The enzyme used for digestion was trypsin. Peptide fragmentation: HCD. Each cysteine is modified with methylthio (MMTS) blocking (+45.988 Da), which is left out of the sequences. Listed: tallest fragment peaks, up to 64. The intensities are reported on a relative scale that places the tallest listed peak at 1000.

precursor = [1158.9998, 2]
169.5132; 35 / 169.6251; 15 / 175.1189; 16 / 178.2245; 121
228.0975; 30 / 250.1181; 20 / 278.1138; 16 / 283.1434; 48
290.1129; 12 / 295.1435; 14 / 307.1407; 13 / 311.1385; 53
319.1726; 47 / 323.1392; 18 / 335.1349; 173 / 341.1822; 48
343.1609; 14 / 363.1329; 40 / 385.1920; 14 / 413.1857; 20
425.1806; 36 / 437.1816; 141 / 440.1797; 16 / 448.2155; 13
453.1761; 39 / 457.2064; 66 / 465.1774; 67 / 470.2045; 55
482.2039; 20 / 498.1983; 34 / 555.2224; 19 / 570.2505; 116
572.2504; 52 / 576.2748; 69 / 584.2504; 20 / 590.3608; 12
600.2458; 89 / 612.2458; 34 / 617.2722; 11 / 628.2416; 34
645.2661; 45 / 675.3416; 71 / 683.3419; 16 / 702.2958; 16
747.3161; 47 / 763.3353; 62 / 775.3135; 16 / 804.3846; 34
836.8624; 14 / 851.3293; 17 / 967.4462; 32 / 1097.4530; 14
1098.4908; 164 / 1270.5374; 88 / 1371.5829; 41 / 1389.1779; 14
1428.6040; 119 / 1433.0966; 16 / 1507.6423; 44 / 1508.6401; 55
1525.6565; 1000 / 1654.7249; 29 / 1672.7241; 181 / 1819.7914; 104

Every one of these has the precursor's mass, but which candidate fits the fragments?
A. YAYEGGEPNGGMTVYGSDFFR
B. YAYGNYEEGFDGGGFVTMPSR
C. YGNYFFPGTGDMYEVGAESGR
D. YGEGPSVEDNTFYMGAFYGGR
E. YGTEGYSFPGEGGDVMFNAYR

Choice C (YGNYFFPGTGDMYEVGAESGR). A count of matched b and y ions gives 1 for A, 1 for B, 19 for C, 1 for D and 1 for E.

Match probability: 99%
Matched peaks: 1525.6565 = y15, 1672.7241 = y16, 335.1349 = b3, 1098.4908 = y10, 1428.6040 = y14, 1819.7914 = y17, 1270.5374 = y12, 675.3416 = y7, 576.2748 = y6, 763.3353 = y15^2, 1508.6401 = y15-NH3, 470.2045 = a4, 311.1385 = int YF, 572.2504 = int NYFF, 283.1434 = int YF-CO, 319.1726 = y3, 645.2661 = b5, 1507.6423 = y15-H2O, 1371.5829 = y13, 425.1806 = int NYF, 628.2416 = b5-NH3, 498.1983 = b4, 804.3846 = y8, 967.4462 = y9, 1654.7249 = y16-H2O, 250.1181 = int NY-CO, 482.2039 = int GNYF, 278.1138 = int NY, 775.3135 = b6-NH3, 175.1189 = y1, 836.8624 = y16^2, 295.1435 = int FF, 307.1407 = a3, 448.2155 = y4, 617.2722 = a5